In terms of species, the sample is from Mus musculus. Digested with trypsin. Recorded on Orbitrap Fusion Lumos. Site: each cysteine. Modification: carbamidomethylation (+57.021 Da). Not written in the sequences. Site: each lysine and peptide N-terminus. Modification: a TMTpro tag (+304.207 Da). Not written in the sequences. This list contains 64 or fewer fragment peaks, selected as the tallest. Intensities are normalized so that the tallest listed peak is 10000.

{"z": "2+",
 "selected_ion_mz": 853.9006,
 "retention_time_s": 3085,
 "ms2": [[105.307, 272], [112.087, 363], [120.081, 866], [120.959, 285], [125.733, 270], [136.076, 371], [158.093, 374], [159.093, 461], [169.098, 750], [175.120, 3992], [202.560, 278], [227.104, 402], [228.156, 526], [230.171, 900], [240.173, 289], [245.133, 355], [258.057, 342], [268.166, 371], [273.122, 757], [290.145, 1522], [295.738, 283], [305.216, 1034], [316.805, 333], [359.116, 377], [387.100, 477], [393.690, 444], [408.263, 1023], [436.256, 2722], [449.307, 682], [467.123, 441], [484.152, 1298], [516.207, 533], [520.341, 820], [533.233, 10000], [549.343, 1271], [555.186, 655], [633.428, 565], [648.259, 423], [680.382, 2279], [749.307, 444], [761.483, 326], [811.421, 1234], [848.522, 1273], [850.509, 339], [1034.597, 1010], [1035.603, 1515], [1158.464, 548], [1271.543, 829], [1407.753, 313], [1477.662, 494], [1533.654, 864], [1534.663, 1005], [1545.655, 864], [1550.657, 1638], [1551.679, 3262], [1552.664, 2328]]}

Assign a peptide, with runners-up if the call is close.
MIMMFTDGGEDR (99%)

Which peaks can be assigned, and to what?
112.087 Imm-R-NH3
120.081 Imm-F
158.093 y1-NH3
175.120 y1
245.133 IM internal
273.122 y2-NH3
290.145 y2
305.216 intact tag
408.263 a1
436.256 b1
516.207 y5-NH3
533.233 y5
549.343 b2
648.259 y6
680.382 b3
749.307 y7
811.421 b4
1158.464 y10
1271.543 y11

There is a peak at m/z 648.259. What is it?
Ion y6 is the peak at m/z 648.259: the last 6 residues (DGGEDR), charge 1+.

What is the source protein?
Voltage-dependent calcium channel subunit alpha-2/delta-2 (Cacna2d2, Q6PHS9), residues 398 to 409.